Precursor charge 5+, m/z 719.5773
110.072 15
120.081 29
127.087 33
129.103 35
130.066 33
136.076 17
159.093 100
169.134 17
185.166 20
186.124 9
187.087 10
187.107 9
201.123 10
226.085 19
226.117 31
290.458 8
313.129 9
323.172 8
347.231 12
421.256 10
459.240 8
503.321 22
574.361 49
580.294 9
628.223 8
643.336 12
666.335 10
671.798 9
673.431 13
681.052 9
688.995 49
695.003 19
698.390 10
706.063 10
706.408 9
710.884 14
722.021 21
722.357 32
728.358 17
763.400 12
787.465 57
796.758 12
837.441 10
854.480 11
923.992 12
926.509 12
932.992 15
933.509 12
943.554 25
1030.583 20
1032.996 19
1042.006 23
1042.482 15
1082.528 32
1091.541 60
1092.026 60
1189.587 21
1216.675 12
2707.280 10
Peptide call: LGIHPLSCHGWIVGEHGDSSVPVWSGVNVAGVSLK
Probability: 90%
Could also be: -
Molecular formula: C162H249N45O46S
Theoretical neutral mass: 3592.8249 Da
Intensity explained: 47%
Cleavages seen: 11 of 34
Neutral mass: 3592.850 Da
Matched peaks: 110.072 (imm(H)), 129.103 (y1-H2O), 159.093 (imm(W)), 187.107 (internal-SV), 201.123 (internal-LS), 347.231 (y3), 421.256 (b4), 503.321 (y5), 574.361 (y6), 673.431 (y7), 695.003 (b20+++), 698.390 (y14-NH3++), 787.465 (y8), 943.554 (y10), 1030.583 (y11), 1032.996 (b20-H2O++), 1042.006 (b20++), 1082.528 (b21-H2O++), 1091.541 (b21++), 1189.587 (b23++), 1216.675 (y12)

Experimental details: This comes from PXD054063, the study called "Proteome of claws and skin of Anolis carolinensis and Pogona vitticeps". The study covers Anolis carolinensis and Pogona vitticeps. The sample: material: back skin. Protein digestion was performed with trypsin. Note that the data were acquired on Orbitrap Exploris 480 with HCD fragmentation.